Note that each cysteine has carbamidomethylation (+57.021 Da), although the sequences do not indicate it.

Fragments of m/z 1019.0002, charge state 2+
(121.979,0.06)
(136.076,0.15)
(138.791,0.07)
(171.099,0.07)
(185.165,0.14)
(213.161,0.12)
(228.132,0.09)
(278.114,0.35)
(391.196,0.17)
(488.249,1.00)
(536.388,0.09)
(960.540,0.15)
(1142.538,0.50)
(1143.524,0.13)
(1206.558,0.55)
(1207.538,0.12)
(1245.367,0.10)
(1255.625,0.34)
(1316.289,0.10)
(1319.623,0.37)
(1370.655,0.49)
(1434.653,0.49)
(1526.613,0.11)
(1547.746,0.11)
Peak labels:
391.196	y3
488.249	y4
1206.558	y10
1319.623	y11
1434.653	y12
1547.746	y13
213.161	b2
1370.655	y12-CH4SO
185.165	a2
278.114	int(YN)
136.076	imm. Y
First choice: VLYNLDITEM[Oxidation]NNLPSER
Certainty: 90%
Mods: oxidation on M10 | Formula: C87H141N23O31S | Calculated monoisotopic mass: 2035.9885 Da | Mass error: -1.3 ppm | Matched intensity: 67% | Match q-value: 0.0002 | Protein's organism: Trichoplusia ni | Measured neutral mass: 2035.986 Da | Stretches of unproven order: V1-L2, Y3-N4, T8-L13, S15-R17

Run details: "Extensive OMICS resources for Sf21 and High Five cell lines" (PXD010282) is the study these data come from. The study covers Spodoptera frugiperda and Trichoplusia ni. enzyme=trypsin. Note that fragments of known charge are reported as if singly charged.